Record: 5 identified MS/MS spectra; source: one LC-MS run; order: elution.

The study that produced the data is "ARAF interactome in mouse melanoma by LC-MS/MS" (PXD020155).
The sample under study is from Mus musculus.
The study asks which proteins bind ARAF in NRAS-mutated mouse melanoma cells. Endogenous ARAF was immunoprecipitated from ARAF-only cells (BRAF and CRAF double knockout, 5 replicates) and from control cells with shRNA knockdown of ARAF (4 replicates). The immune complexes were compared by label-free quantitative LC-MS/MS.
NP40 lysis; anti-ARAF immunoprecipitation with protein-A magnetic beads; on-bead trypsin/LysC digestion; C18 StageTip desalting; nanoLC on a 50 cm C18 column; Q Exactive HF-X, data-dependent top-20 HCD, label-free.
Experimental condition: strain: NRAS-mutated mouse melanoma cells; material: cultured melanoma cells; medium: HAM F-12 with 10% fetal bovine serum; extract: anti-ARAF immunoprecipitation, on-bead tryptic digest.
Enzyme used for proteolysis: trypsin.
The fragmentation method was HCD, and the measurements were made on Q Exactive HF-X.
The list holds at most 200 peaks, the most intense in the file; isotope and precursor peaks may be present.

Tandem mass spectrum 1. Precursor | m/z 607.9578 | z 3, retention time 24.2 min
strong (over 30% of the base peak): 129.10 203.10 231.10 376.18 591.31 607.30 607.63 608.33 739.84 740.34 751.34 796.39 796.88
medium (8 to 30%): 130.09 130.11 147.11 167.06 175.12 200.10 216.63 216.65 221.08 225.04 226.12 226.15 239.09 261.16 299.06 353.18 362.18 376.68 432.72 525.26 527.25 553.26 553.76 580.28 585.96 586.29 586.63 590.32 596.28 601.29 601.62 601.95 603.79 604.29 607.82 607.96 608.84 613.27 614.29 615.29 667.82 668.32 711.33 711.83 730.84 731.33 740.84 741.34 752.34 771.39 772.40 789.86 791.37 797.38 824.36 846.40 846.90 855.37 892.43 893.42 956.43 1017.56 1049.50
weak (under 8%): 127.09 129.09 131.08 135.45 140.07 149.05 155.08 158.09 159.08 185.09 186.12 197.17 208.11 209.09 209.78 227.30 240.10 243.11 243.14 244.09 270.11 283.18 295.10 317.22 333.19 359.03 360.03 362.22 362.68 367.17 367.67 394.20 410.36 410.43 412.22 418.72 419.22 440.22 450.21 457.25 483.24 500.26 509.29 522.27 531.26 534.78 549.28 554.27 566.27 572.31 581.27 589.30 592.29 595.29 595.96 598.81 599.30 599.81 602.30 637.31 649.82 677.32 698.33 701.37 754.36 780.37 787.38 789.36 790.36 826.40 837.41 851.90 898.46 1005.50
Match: TELGSQTPESSRSEASR - 0.99
Modified residues: none
Matched intensity: 28%
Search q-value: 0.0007
Protein match: KAT8 regulatory NSL complex subunit 2 (Kansl2, Q8BQR4)
Observed mass: 1820.852 Da
Order not shown by the fragments: T1-E2, P8-E9, S10-R12, S13-E14, A15-S16
Fragment ions: 158.09 -> y1-NH3+, 175.12 -> y1+, 203.10 -> a2+, 231.10 -> b2+, 333.19 -> y3+, 440.22 -> y8++, 531.26 -> y15+++, 553.26 -> y10++, 553.76 -> y10++ iso1, 554.27 -> y10++ iso2, 603.79 -> y11++, 604.29 -> y11++ iso1, 637.31 -> b12++, 667.82 -> y12++, 668.32 -> y12++ iso1, 711.33 -> y13++, 711.83 -> y13++ iso1, 730.84 -> y14-H2O++, 731.33 -> y14-NH3++, 739.84 -> y14++, 740.34 -> y14++ iso1, 740.84 -> y14++ iso2, 787.38 -> y15-H2O++, 796.39 -> y15++, 796.88 -> y15++ iso1, 797.38 -> y15++ iso2, 851.90 -> y16-H2O++

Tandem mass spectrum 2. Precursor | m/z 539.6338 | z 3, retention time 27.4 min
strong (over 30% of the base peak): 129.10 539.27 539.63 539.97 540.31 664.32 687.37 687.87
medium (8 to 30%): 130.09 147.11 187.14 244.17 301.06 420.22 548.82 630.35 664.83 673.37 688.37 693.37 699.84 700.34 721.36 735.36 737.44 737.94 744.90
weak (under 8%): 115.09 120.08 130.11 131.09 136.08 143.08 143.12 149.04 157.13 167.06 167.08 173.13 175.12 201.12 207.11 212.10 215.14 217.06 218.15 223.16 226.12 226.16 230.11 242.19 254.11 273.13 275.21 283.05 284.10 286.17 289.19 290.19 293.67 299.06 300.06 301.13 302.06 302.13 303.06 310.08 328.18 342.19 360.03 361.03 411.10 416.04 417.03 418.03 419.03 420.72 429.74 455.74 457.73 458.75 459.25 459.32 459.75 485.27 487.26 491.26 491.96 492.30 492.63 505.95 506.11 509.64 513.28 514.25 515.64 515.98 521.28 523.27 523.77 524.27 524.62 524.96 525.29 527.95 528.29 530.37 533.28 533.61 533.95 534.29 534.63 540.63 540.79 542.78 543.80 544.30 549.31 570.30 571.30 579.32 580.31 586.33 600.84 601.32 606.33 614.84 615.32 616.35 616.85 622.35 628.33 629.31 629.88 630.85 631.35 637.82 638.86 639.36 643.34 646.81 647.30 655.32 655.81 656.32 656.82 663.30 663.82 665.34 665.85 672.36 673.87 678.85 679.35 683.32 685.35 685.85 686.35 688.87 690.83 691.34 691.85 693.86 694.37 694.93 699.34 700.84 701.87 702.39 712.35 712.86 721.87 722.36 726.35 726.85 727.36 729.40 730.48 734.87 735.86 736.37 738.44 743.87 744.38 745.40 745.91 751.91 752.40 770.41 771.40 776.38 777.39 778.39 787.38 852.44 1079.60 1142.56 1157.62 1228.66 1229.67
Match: TIALRARNAEYNPK - 0.90
Modified residues: none
Matched intensity: 40%
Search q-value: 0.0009
Protein match: TATA-box-binding protein (Tbp, P29037)
Observed mass: 1615.880 Da
Order not shown by the fragments: T1-I2, L4-N8, A9-E10
Fragment ions: 129.10 -> y1-H2O+, 130.09 -> y1-NH3+, 130.11 -> y1-H2O+ iso1, 131.09 -> y1-NH3+ iso1, 136.08 -> imm Y, 147.11 -> y1+, 187.14 -> a2+, 215.14 -> b2+, 226.16 -> y2-H2O+, 244.17 -> y2+, 286.17 -> b3+, 342.19 -> int ARN, 521.28 -> y4+, 533.95 -> parent-NH3+++, 534.29 -> parent-NH3+++ iso1, 539.63 -> parent+++, 539.97 -> parent+++ iso1, 548.82 -> b10++, 630.35 -> b11++, 630.85 -> b11++ iso1, 631.35 -> b11++ iso2, 678.85 -> b12-NH3++, 687.37 -> b12++, 687.87 -> b12++ iso1, 688.37 -> b12++ iso2, 688.87 -> b12++ iso3, 693.37 -> y12-NH3++, 701.87 -> y12++, 721.36 -> y6+, 1079.60 -> b10-NH3+

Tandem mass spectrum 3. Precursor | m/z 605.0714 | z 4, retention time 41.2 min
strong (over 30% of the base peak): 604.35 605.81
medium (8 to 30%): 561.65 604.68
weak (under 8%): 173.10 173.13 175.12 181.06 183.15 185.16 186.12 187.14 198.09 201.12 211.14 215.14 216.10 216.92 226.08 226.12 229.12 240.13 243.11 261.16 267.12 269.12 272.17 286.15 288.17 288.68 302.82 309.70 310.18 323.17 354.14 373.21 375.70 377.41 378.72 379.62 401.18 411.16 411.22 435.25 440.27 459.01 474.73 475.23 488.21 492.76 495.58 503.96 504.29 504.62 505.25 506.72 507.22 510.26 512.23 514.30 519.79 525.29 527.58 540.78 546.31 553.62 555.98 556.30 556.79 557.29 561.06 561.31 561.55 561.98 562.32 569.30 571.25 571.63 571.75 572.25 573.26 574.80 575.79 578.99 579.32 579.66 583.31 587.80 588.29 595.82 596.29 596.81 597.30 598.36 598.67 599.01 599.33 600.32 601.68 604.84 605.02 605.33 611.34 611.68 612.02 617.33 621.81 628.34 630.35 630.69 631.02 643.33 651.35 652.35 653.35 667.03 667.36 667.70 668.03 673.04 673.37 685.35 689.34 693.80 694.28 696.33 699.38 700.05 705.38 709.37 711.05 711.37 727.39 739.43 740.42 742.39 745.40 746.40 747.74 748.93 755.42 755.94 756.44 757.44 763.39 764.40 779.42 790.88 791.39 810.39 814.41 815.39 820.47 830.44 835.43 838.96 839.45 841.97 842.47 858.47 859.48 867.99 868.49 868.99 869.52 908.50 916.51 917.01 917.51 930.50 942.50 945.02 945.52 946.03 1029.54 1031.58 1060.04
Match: ASQNQGPPQPRDVALLQERANK - 0.90
Modified residues: none
Matched intensity: 14%
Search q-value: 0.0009
Protein match: Melanoma-associated antigen D1 (Maged1, Q9QYH6)
Observed mass: 2416.256 Da
Order not shown by the fragments: A1-Q3, P8-Q9, P10-L15, E18-A20, N21-K22
Fragment ions: 261.16 -> y2+, 269.12 -> b3-H2O+, 323.17 -> int PPQ, 373.21 -> y6++, 401.18 -> b4+, 503.96 -> y13+++, 504.29 -> y13+++ iso1, 504.62 -> y13+++ iso2, 578.99 -> y15+++, 599.33 -> y5-H2O+, 600.32 -> y5-NH3+, 611.34 -> y16+++, 611.68 -> y16+++ iso1, 612.02 -> y16+++ iso2, 617.33 -> y5+, 630.35 -> y17+++, 630.69 -> y17+++ iso1, 673.04 -> y18+++, 673.37 -> y18+++ iso1, 711.05 -> y19+++, 727.39 -> y6-H2O+, 745.40 -> y6+, 746.40 -> y6+ iso1, 755.42 -> y13++, 858.47 -> y7+, 859.48 -> y7+ iso1, 867.99 -> y15++, 868.49 -> y15++ iso1, 868.99 -> y15++ iso2, 916.51 -> y16++, 917.01 -> y16++ iso1, 917.51 -> y16++ iso2, 945.02 -> y17++

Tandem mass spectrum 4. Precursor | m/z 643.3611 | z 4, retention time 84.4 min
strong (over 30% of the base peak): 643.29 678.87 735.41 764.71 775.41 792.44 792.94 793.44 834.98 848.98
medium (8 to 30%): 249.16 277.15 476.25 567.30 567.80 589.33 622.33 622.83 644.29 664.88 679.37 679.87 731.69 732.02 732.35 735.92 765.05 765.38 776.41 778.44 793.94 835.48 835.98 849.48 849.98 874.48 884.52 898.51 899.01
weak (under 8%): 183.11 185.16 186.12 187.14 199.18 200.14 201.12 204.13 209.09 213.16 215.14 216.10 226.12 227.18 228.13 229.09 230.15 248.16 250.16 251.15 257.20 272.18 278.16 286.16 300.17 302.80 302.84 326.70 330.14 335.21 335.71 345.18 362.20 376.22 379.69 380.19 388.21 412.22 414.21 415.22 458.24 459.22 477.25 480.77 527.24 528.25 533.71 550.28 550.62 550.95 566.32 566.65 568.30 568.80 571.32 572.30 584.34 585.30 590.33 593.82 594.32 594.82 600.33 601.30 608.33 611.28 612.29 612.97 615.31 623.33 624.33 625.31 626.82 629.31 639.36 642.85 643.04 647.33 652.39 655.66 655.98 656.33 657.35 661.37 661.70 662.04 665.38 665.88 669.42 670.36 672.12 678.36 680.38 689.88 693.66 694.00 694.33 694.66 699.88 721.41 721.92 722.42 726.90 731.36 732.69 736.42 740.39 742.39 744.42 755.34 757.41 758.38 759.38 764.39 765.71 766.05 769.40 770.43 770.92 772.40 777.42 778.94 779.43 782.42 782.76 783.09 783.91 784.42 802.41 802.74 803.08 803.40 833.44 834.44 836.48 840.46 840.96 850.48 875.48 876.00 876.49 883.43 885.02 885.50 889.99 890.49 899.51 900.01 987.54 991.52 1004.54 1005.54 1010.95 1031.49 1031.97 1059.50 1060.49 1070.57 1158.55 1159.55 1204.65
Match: RGLLSRYNPEGLLNLVWLNNTK - 0.99
Modified residues: none
Matched intensity: 55%
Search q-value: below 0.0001
Protein match: Isoform 2 of Uncharacterized protein KIAA1958 homolog (Q8C4P0-2)
Observed mass: 2569.415 Da
Order not shown by the fragments: R1-N8, P9-E10, T21-K22
Fragment ions: 183.11 -> int LS-H2O, 185.16 -> int LV-CO, 199.18 -> int LL-CO, 200.14 -> int LN-CO, 201.12 -> int LS, 213.16 -> int LV, 216.10 -> int NT, 227.18 -> int LL, 228.13 -> int LN, 229.09 -> int NN, 230.15 -> y2-H2O+, 248.16 -> y2+, 272.18 -> int WL-CO, 286.16 -> int VW, 300.17 -> int WL, 330.14 -> int NNT, 345.18 -> y3-NH3+, 362.20 -> y3+, 379.69 -> y6-NH3++, 380.19 -> y6-NH3++ iso1, 388.21 -> y6++, 414.21 -> int WLN, 415.22 -> b11+++, 458.24 -> y4-H2O+, 459.22 -> y4-NH3+, 476.25 -> y4+, 477.25 -> y4+ iso1, 480.77 -> b8++, 566.32 -> b15+++, 566.65 -> b15+++ iso1, 571.32 -> y5-H2O+, 572.30 -> y5-NH3+, 589.33 -> y5+, 590.33 -> y5+ iso1, 593.82 -> b10++, 594.32 -> b10++ iso1, 594.82 -> b10++ iso2, 622.33 -> b11++, 622.83 -> b11++ iso1, 623.33 -> b11++ iso2, 661.37 -> b17+++, 661.70 -> b17+++ iso1, 662.04 -> b17+++ iso2, 670.36 -> b12-NH3++, 678.87 -> b12++, 679.37 -> b12++ iso1, 679.87 -> b12++ iso2, 680.38 -> b12++ iso3, 726.90 -> b13-NH3++, 735.41 -> b13++, 735.92 -> b13++ iso1, 736.42 -> b13++ iso2, 758.38 -> y6-NH3+, 759.38 -> y6-NH3+ iso1, 775.41 -> y6+, 776.41 -> y6+ iso1, 777.42 -> y6+ iso2, 792.44 -> b14++, 792.94 -> b14++ iso1, 793.44 -> b14++ iso2, 793.94 -> b14++ iso3, 840.46 -> b15-NH3++, 840.96 -> b15-NH3++ iso1, 848.98 -> b15++, 849.48 -> b15++ iso1, 849.98 -> b15++ iso2, 850.48 -> b15++ iso3, 874.48 -> y7+, 875.48 -> y7+ iso1, 876.49 -> y7+ iso2, 889.99 -> b16-NH3++, 890.49 -> b16-NH3++ iso1, 898.51 -> b16++, 899.01 -> b16++ iso1, 899.51 -> b16++ iso2, 900.01 -> b16++ iso3

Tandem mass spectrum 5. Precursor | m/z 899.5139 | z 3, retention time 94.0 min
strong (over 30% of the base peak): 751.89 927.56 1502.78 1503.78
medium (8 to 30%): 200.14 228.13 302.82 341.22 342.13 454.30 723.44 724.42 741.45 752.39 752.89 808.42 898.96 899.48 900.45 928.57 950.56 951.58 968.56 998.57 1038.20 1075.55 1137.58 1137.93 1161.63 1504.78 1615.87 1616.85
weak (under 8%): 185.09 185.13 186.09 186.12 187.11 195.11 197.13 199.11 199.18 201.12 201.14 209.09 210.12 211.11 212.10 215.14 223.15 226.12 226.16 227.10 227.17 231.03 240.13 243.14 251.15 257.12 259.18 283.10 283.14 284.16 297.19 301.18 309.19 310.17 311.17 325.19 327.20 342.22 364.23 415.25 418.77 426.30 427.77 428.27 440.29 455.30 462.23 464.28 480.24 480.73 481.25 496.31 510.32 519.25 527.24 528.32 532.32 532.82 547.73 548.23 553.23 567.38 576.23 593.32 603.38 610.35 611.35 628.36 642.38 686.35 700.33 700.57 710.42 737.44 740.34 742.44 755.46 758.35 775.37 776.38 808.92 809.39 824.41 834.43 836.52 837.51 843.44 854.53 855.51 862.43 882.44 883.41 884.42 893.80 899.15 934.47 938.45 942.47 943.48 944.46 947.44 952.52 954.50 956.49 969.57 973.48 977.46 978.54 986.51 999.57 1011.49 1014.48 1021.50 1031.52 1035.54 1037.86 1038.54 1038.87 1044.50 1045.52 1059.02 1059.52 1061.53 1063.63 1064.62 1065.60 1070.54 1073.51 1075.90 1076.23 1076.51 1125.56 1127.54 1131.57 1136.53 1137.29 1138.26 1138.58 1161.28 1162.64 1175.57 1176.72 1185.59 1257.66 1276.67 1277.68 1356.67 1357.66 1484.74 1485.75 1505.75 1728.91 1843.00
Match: QVVSTLLINIIPEDYAPLNLSGKAK - 0.90
Modified residues: none
Matched intensity: 52%
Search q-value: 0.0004
Protein match: DNA-directed RNA polymerase I subunit RPA1 (Polr1a, O35134)
Observed mass: 2695.520 Da
Order not shown by the fragments: Q1-V2, S4-L6, P12-E13, D14-A16, P17-N19, L20-K25
Fragment ions: 186.12 -> int GK, 197.13 -> int TL-H2O, 199.11 -> int PE-CO, 199.18 -> int LL-CO, 200.14 -> a2+, 201.12 -> y2-NH3+, 201.14 -> a2+ iso1, 209.09 -> int PE-H2O, 210.12 -> b2-H2O+, 211.11 -> b2-NH3+, 215.14 -> int TL, 227.10 -> int PE, 227.17 -> int LL, 228.13 -> b2+, 309.19 -> b3-H2O+, 310.17 -> b3-NH3+, 325.19 -> int PLN, 327.20 -> b3+, 341.22 -> int LIN, 342.13 -> int PED, 342.22 -> int LIN iso1, 415.25 -> int STLL, 454.30 -> int LLIN, 455.30 -> int LLIN iso1, 464.28 -> y9++, 576.23 -> int PEDYA, 603.38 -> y6+, 610.35 -> b6-H2O+, 628.36 -> b6+, 723.44 -> b7-H2O+, 724.42 -> b7-NH3+, 741.45 -> b7+, 751.89 -> y14++, 752.39 -> y14++ iso1, 752.89 -> y14++ iso2, 836.52 -> b8-H2O+, 837.51 -> b8-NH3+, 854.53 -> b8+, 927.56 -> y9+, 928.57 -> y9+ iso1, 950.56 -> b9-H2O+, 968.56 -> b9+, 969.57 -> b9+ iso1, 978.54 -> y18++, 1063.63 -> b10-H2O+, 1064.62 -> b10-H2O+ iso1, 1176.72 -> b11-H2O+, 1276.67 -> y12+, 1484.74 -> y14-H2O+, 1485.75 -> y14-H2O+ iso1, 1502.78 -> y14+, 1503.78 -> y14+ iso1, 1504.78 -> y14+ iso2, 1615.87 -> y15+, 1843.00 -> y17+